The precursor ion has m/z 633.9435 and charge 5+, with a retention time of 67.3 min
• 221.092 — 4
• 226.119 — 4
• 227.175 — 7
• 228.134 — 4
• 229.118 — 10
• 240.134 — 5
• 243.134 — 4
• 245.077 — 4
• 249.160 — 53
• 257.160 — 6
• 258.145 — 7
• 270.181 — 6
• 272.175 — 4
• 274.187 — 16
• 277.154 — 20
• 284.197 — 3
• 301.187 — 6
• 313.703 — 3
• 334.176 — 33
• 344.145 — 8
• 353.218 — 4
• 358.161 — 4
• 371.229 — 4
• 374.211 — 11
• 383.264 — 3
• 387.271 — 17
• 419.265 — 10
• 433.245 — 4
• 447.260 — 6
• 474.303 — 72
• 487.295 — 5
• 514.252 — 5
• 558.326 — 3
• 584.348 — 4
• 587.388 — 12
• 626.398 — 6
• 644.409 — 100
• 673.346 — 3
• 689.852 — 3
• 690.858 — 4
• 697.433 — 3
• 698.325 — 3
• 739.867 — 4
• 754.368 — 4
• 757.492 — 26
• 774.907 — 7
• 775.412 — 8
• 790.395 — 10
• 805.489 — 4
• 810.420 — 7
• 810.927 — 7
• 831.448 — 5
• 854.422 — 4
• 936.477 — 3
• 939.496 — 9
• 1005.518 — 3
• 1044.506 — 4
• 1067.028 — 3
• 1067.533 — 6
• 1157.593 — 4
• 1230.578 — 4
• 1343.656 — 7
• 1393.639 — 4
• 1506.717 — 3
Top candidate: LYGLVEDLYGEESRKDLEWLIGLSLVR - fairly high, 90%
Modified residues: none | Molecular formula: C145H229N35O44 | Calculated monoisotopic mass: 3164.6758 Da | Cleavages seen: 10 of 26 | Residues the ladder does not order: L1-Y2, V5-D7, L8-L20, V26-R27
Assigned peaks: 644.41 (y6), 474.30 (y4), 249.16 (a2), 334.18 (b3), 757.49 (y7), 277.15 (b2), 387.27 (y3), 274.19 (y2), 587.39 (y5), 790.40 (b7), 419.27 (a4), 229.12 (internal VE), 344.15 (internal VED), 258.15 (internal GLS), 227.18 (internal LI), 447.26 (b4), 626.40 (y6-H2O), 270.18 (internal GLV), 257.16 (y2-NH3), 240.13 (internal GLS-H2O), 358.16 (internal EDL), 433.25 (internal YGLV), 243.13 (internal LE), 245.08 (internal ED), 221.09 (internal YG), 584.35 (y10-H2O(2+)), 371.23 (internal IGLS), 284.20 (internal LIG), 313.70 (y6-H2O(2+))

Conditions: Material from Aliivibrio salmonicida LFI1238 was analysed. Recorded for this sample: strain: LFI1238; medium: minimal medium with 1% beta-chitin as sole carbon source; time: mid-exponential phase. Protease for the digest: trypsin. MS/MS on Q Exactive, fragmentation by HCD.